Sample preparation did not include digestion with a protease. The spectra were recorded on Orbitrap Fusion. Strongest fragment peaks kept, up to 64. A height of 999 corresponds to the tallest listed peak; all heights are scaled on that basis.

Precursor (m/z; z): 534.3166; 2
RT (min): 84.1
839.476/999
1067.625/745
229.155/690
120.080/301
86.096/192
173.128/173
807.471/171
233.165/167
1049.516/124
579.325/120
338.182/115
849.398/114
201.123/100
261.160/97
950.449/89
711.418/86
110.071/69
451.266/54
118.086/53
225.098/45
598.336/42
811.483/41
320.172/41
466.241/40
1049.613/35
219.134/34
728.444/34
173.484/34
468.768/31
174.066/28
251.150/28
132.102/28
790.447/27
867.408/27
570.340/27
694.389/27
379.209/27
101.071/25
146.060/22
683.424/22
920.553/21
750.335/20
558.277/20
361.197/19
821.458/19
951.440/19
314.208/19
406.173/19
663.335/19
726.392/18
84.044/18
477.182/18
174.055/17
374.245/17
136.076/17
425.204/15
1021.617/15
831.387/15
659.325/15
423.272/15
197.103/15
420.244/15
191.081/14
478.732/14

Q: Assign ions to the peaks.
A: y1 +L (132.102), y2 +P (229.155), b2 +HI (251.150), b3 +S (338.182), b4 +L (451.266), b5 +F (598.336), b6 +Q (726.392), b7 +I (839.476), b7^2 (420.244), b8^2 +P (468.768), b3-18 (320.172), a4 (423.272), a5 (570.340), a7 (811.483), prec (1067.625), internal IS-28 (173.128), internal IS (201.123), internal LF-28 (233.165), internal LF (261.160), internal ISL (314.208), immonium Q-17 (84.044), immonium L/I (86.096), immonium Q (101.071), immonium H (110.071), immonium F (120.080)

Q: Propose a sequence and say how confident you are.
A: HISLFQIPL
Confidence in the match: confident

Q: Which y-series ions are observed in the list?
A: y1 and y2.

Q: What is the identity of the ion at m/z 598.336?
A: Peak at m/z 598.336, assigned b5: the first 5 residues (HISLF), charge 1+.